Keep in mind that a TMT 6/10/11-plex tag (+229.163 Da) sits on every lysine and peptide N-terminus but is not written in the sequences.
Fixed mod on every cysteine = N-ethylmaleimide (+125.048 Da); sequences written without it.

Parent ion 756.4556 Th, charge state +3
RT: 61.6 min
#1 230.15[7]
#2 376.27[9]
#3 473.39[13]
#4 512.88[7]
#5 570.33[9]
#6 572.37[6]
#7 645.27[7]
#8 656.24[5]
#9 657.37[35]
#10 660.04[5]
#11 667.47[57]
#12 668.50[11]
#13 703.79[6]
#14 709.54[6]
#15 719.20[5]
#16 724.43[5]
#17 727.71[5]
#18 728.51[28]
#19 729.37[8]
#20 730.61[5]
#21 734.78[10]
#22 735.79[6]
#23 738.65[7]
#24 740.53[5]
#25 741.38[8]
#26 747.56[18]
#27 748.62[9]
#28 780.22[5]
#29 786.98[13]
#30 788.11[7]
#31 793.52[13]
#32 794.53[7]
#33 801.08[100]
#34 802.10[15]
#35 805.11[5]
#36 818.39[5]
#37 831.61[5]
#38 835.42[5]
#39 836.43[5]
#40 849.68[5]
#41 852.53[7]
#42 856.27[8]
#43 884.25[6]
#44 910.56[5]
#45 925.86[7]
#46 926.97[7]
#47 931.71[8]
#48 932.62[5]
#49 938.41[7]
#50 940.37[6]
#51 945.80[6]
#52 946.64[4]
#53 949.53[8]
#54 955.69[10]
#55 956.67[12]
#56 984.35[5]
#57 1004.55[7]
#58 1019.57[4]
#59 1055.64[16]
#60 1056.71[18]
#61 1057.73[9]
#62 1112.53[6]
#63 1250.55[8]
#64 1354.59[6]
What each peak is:
- 801.08: b10(2+)
- 667.47: y4
- 473.39: y2
- 668.50: y4 M+1
- 376.27: y1
- 570.33: y3
- 949.53: b7
- 512.88: y5(2+)
- 1112.53: b8
- 836.43: b6
- 910.56: y12(2+)
- 660.04: y7(2+)
- 818.39: b6-H2O
- 849.68: b11(2+)
Assignment: AFTSISLYMKPPPK [0.99]
Theoretical neutral mass: 2266.3368 Da
Matched intensity: 36%
From protein: Laminin subunit alpha-4 (Lama4, P97927)
Protein positions: 850-863
Residues whose order the peaks leave open: A1-F2, T3-S6

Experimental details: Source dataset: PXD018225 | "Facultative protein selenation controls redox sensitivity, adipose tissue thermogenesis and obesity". The sample was taken from Mus musculus. Proteins were digested with trypsin. The mass spectrometer used was LTQ Orbitrap Velos, with CID as the fragmentation method. Fragment m/z values are accurate only to about 0.5.